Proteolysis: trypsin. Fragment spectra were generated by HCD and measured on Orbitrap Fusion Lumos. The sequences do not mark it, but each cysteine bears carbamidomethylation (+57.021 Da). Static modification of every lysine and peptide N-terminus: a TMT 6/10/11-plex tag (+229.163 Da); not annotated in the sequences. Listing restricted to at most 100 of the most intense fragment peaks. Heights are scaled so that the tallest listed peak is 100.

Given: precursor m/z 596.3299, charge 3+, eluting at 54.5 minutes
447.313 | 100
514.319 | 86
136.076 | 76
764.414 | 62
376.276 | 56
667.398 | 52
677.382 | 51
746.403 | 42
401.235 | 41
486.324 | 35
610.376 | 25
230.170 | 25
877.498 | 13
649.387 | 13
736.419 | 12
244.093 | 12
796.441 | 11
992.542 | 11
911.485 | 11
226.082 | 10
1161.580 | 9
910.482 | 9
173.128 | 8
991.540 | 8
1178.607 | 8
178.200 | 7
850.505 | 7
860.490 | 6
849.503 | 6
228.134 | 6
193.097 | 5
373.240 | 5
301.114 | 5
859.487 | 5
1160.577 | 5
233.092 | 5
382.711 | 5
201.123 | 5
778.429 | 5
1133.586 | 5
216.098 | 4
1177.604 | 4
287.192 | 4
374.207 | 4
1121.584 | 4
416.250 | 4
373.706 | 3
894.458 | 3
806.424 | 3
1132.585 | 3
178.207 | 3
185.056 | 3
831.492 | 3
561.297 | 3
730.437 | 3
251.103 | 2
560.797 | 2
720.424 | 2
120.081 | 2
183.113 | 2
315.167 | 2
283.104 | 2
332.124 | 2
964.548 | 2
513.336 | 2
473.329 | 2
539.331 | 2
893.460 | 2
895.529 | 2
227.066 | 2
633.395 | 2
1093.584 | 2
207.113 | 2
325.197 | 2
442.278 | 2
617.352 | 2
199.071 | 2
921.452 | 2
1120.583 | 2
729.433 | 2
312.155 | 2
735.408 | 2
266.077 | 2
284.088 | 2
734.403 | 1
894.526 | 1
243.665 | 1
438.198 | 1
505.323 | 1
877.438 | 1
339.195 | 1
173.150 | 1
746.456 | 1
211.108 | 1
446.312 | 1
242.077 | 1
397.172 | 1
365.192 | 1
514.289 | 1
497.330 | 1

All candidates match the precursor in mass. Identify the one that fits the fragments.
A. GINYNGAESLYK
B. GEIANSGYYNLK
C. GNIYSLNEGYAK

Choose C, GNIYSLNEGYAK. Matches among the b and y ions: 5 for A, 2 for B and 15 for C.

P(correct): 99%
Interpreted peaks: 447.313 y2, 514.319 b3, 136.076 immonium Y, 764.414 b5, 376.276 y1, 667.398 y4, 677.382 b4, 746.403 b5-H2O, 401.235 b2, 486.324 a3, 610.376 y3, 230.170 tag ion, 877.498 b6, 649.387 y4-H2O, 736.419 a5, 244.093 NE internal, 796.441 y5, 226.082 NE-H2O internal, 910.482 y6, 173.128 SL-CO internal, 991.540 b7, 849.503 a6, 228.134 NI internal, 373.240 a2, 301.114 NEG internal, 859.487 b6-H2O, 1160.577 b9-NH3, 233.092 YS-H2O internal, 201.123 SL internal, 778.429 y5-H2O, 216.098 NE-CO internal, 1177.604 b9, 287.192 b1, 251.103 YS internal, 183.113 SL-H2O internal, 315.167 SLN internal, 283.104 NEG-H2O internal, 893.460 y6-NH3, 1120.583 b8